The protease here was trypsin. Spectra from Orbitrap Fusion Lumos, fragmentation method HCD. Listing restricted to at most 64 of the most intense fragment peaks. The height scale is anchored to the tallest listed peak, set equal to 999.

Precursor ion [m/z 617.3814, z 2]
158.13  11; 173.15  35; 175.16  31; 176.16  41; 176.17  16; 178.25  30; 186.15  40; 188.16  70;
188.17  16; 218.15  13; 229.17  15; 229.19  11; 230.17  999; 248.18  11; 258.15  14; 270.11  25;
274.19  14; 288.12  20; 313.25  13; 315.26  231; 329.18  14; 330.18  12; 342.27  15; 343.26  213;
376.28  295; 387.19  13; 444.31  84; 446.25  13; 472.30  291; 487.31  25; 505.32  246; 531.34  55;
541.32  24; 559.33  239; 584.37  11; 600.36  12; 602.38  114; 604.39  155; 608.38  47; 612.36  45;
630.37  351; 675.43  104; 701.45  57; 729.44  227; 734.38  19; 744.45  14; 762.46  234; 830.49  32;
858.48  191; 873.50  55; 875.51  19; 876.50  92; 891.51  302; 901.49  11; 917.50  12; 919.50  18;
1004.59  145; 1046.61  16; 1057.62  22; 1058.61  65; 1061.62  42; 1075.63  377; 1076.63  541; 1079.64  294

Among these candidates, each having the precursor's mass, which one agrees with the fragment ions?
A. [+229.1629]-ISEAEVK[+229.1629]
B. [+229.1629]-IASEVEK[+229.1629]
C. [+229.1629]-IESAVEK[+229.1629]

It's C: [+229.1629]-IESAVEK[+229.1629].

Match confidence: almost certain, 99%
Annotation: {"376.28": "y1", "505.32": "y2", "604.39": "y3", "675.43": "y4", "762.46": "y5", "891.51": "y6", "343.26": "b1", "472.30": "b2", "559.33": "b3", "630.37": "b4", "729.44": "b5", "858.48": "b6", "487.31": "y2-H2O", "744.45": "y5-H2O", "873.50": "y6-H2O", "541.32": "b3-H2O", "612.36": "b4-H2O", "315.26": "a1", "444.31": "a2", "531.34": "a3", "602.38": "a4", "701.45": "a5", "830.49": "a6", "608.38": "precursor-H2O++", "258.15": "internal SAV", "270.11": "internal ESA-H2O", "288.12": "internal ESA", "387.19": "internal ESAV", "230.17": "whole tag"}